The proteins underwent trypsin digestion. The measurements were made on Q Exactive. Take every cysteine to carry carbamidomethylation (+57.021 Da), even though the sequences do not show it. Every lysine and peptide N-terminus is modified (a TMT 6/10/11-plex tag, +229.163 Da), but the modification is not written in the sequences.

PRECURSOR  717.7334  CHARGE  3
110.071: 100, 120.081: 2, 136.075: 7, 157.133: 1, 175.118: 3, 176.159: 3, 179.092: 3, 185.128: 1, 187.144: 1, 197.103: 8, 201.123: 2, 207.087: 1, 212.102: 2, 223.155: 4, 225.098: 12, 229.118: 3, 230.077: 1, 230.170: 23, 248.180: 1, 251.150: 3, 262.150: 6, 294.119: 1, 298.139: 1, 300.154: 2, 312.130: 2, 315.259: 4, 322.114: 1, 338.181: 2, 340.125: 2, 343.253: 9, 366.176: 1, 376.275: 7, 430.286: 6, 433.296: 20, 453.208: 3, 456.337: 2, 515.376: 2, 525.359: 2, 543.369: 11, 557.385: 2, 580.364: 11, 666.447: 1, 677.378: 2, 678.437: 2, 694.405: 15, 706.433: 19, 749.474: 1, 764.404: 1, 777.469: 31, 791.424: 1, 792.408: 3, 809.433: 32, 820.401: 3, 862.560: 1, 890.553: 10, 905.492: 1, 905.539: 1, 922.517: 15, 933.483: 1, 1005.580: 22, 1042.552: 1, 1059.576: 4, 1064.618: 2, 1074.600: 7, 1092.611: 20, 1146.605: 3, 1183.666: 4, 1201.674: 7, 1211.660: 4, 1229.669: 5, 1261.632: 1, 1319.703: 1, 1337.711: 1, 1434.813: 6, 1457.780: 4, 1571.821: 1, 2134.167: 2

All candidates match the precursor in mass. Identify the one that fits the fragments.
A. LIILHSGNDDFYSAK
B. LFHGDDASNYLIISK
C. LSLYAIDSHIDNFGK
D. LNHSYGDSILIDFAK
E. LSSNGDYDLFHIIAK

C, i.e. LSLYAIDSHIDNFGK.

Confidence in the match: confident, 99%
Ion assignments:
110.07: Imm-H
809.43: y5
777.47: b5
230.17: tag ion
1005.58: b7
1092.61: b8
433.30: y2
706.43: b4
694.41: y4
922.52: y6
225.10: internal SH
580.36: y3
543.37: b3
890.55: b6
343.25: b1
197.10: internal SH-CO
136.08: Imm-Y
1201.67: a9
1074.60: b8-H2O
376.28: y1
430.29: b2
1229.67: b9
1211.66: b9-H2O
1059.58: y7
223.16: internal HI-CO
315.26: a1
1457.78: b11
792.41: y5-NH3
229.12: internal ID
453.21: internal IDSH
1146.61: y8
251.15: internal HI
338.18: internal SHI
1064.62: a8
120.08: Imm-F
678.44: a4
300.15: internal AID
340.13: internal DSH
677.38: y4-NH3
201.12: internal SL
525.36: b3-H2O
515.38: a3
905.49: y6-NH3
366.18: internal HID
749.47: a5
791.42: y5-H2O
207.09: internal SH-H2O
185.13: internal AI
862.56: a6
1571.82: b12
1261.63: y9
1042.55: y7-NH3
157.13: internal AI-CO
322.11: internal DSH-H2O
230.08: internal DN